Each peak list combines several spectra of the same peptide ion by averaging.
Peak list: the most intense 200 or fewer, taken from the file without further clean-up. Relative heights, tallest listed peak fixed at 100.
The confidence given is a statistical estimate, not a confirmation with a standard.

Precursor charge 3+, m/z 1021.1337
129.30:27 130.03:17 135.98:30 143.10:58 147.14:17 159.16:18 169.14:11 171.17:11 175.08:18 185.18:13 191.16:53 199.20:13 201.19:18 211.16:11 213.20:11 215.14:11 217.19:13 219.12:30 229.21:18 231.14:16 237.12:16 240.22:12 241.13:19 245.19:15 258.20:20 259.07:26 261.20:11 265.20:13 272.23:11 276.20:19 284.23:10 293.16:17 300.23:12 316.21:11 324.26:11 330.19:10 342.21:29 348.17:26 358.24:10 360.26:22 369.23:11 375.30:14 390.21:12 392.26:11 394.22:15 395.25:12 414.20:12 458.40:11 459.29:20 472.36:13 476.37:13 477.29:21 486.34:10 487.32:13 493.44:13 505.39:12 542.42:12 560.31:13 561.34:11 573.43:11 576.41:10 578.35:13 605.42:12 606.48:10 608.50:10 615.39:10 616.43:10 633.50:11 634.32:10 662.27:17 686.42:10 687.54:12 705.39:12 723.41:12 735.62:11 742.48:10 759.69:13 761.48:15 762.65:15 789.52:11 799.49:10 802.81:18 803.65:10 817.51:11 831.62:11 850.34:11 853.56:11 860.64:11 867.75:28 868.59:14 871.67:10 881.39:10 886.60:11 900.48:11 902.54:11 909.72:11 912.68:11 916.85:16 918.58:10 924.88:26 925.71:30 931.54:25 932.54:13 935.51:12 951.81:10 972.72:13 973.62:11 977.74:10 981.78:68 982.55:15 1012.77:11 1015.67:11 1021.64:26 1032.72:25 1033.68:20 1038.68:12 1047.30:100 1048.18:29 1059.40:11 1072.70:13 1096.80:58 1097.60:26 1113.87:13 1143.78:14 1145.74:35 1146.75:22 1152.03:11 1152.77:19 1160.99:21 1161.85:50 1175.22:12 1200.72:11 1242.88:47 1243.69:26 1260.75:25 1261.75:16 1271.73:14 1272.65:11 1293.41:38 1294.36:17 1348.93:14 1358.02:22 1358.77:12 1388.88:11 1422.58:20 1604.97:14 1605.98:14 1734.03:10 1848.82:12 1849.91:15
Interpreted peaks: y(1) (147.14); y(2) (276.20); y(3) (375.30); y(4) (476.37); y(5) (605.42); y(6) (761.48); y(8) (931.54); y(9) (1032.72); y(10) (1145.74); y(11) (1260.75); y(12) (1388.88); y(13)^2 (759.69); y(15)^2 (867.75); y(17)^2 (981.78); y(18)^2 (1047.30); y(19)^2 (1096.80); y(21)^2 (1242.88); y(22)^2 (1293.41); b(2) (219.12); b(3) (348.17); b(4) (477.29); b(5) (578.35); y(2)-18 (258.20); y(3)-17 (358.24); b(3)-18 (330.19); a(2) (191.16); y(4)-17 or b(4)-18 (459.29); imm(Y) (135.98); y(8) isotope (932.54); y(9) isotope (1033.68); y(10) isotope (1146.75); y(11) isotope (1261.75)
Leading candidate: SMEETYEVMLDESEQDITGLRETVEK
Confidence: 99%
Competing matches: -
Modified residues: none
Molecular formula: C127H205N31O52S2
Calculated mass: 3060.3791 Da
Matched intensity: 34%
Bonds covered: 20 of 25
Stretches of unproven order: S1-M2, Y6-E7, L10-D11, E12-S13, G19-L20

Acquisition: This one is from Zea mays. Fragmentation = HCD. The fragment scans are low resolution (about ±0.5 m/z).